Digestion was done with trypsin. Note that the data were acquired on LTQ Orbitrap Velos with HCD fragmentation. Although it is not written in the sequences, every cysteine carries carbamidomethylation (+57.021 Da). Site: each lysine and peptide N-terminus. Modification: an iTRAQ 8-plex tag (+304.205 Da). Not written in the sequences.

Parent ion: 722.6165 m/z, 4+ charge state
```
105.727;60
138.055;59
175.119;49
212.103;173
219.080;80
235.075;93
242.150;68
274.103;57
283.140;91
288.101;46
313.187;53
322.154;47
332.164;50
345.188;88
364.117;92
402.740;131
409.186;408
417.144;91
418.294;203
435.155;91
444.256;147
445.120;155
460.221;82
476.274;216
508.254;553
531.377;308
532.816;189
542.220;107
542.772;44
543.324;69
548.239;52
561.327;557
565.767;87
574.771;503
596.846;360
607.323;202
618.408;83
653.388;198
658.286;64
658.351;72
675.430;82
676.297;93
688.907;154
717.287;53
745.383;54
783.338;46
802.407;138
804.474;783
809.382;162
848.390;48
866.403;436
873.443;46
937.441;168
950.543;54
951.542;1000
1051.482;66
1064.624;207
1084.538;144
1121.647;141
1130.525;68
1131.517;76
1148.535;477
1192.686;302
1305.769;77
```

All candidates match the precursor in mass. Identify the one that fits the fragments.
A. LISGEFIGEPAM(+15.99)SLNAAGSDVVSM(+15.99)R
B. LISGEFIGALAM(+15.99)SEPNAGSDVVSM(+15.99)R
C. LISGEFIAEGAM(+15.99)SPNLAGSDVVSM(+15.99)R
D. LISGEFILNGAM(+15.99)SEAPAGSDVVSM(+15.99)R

LISGEFIGALAM(+15.99)SEPNAGSDVVSM(+15.99)R, option B. b and y ions matched to peaks: 16 for A, 22 for B, 15 for C and 15 for D.

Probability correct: 99%
Interpreted peaks:
- 175.119: y1
- 212.103: PN internal
- 219.080: AM(+15.99) internal
- 235.075: M(+15.99)S internal
- 242.150: IGA internal
- 274.103: SGE internal
- 283.140: PNA internal
- 313.187: GALA internal
- 322.154: y2
- 332.164: LAM(+15.99) internal
- 345.188: y3-CH4SO
- 364.117: M(+15.99)SE internal
- 409.186: y3
- 418.294: b1
- 435.155: AM(+15.99)SE internal
- 444.256: y4-CH4SO
- 460.221: y9-H2O++
- 508.254: y4
- 531.377: b2
- 542.220: PNAGSD internal
- 542.772: y11-CH4SO++
- 543.324: y5-CH4SO
- 565.767: y11-H2O++
- 574.771: y11++
- 607.323: y5
- 618.408: b3
- 658.351: y6-CH4SO
- 675.430: b4
- 745.383: y7-CH4SO
- 783.338: y15-NH3++
- 802.407: y8-CH4SO
- 804.474: b5
- 809.382: y7
- 848.390: y16++
- 866.403: y8
- 873.443: y9-CH4SO
- 937.441: y9
- 951.542: b6
- 1051.482: y10
- 1064.624: b7
- 1084.538: y11-CH4SO
- 1121.647: b8
- 1130.525: y11-H2O
- 1131.517: y11-NH3
- 1148.535: y11
- 1192.686: b9
- 1305.769: b10